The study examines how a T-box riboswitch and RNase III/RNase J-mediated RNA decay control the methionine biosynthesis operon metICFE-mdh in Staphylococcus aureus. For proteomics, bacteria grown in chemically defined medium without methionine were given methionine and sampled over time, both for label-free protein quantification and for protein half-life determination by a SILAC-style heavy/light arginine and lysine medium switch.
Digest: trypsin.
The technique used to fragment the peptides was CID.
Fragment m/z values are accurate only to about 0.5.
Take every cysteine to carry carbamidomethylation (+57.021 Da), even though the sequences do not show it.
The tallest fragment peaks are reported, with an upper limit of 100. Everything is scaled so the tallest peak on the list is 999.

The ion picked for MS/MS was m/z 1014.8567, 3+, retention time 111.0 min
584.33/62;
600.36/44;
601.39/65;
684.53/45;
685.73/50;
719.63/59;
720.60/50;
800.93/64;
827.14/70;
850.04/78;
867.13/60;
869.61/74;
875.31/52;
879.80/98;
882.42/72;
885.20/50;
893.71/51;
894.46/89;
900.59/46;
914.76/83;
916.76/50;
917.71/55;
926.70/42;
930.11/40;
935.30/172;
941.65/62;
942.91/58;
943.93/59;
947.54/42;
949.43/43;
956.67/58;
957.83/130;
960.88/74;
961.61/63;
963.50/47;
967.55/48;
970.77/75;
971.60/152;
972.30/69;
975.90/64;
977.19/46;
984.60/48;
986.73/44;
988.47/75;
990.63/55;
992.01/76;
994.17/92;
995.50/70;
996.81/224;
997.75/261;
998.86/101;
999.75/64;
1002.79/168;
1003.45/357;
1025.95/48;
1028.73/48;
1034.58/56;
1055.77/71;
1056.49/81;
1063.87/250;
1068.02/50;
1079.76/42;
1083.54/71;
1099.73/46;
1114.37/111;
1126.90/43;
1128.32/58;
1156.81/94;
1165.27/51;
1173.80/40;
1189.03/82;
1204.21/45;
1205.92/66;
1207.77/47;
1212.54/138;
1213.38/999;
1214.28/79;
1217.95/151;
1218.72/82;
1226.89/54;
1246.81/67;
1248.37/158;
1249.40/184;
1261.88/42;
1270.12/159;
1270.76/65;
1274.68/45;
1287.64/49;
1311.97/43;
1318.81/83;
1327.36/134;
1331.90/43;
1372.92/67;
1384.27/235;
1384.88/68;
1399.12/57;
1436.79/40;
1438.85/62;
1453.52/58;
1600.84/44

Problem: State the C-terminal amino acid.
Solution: Lysine [K].

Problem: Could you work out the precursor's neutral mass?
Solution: From (m/z − 1.00728) × 3 we get 3041.548 Da.

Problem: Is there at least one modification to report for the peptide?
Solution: Yes, report a heavy SILAC label on K26 and a heavy SILAC label on K27.

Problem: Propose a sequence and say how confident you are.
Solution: QFNNNPTTIAGFHLDTDQAPVLDELK(+8)K(+8)
How sure: very high, 99%
Also possible: none in contention

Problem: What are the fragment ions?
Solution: y22^2+ = 1213.38, y19^2+ = 1063.87, y25^2+ = 1384.27, b17-H2O^2+ or b17-NH3^2+ = 935.30, y23^2+ = 1270.12, y17^2+ = 971.60, y24^2+ = 1327.36, y8 or b26-H2O^3+ = 957.83, y20^2+ = 1114.37, y10 = 1156.81, b22-H2O^2+ = 1189.03, y15^2+ = 869.61, b12-H2O = 1287.64, y9 = 1028.73, y14 = 1600.84

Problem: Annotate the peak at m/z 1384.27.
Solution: The ion y25^2+ gives the peak at m/z 1384.27; it corresponds to the last 25 residues (NNNPTTIAGFHLDTDQAPVLDELKK), charge 2+.

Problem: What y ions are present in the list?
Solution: y9, y10, y14, y15, y17, y19, y20, y22, y23, y24 and y25.